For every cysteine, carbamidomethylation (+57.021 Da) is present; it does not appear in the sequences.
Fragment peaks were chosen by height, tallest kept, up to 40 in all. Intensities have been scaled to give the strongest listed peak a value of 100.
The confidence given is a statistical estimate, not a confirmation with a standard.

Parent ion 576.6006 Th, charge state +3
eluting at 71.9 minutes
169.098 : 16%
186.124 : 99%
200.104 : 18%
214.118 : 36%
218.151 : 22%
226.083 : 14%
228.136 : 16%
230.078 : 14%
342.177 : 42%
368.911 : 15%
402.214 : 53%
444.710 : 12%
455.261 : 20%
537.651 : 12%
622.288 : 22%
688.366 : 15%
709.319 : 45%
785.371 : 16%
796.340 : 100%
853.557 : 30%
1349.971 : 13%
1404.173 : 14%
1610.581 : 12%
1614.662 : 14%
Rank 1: NVQLGGDTFSSSDW[Oxidation]AK, probability 70% / none of these, probability 30%
Measured neutral mass: 1726.780 Da
Fragment matches:
169.098 : 16% (?)
186.124 : 99% (a2)
200.104 : 18% (?)
214.118 : 36% (b2)
218.151 : 22% (y2)
226.083 : 14% (?)
228.136 : 16% (internal-VQ)
230.078 : 14% (internal-GGD)
342.177 : 42% (b3)
368.911 : 15% (?)
402.214 : 53% (y3-H2O)
444.710 : 12% (?)
455.261 : 20% (b4)
537.651 : 12% (?)
622.288 : 22% (y5)
688.366 : 15% (?)
709.319 : 45% (y6)
785.371 : 16% (b8)
796.340 : 100% (y7)
853.557 : 30% (?)
1349.971 : 13% (?)
1404.173 : 14% (?)
1610.581 : 12% (?)
1614.662 : 14% (?)

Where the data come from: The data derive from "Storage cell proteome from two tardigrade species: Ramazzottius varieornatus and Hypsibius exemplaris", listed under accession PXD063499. Species listed for the study: Ramazzottius varieornatus and Hypsibius exemplaris. Protease for the digest: trypsin. Run on Orbitrap Exploris 480, fragmented with HCD.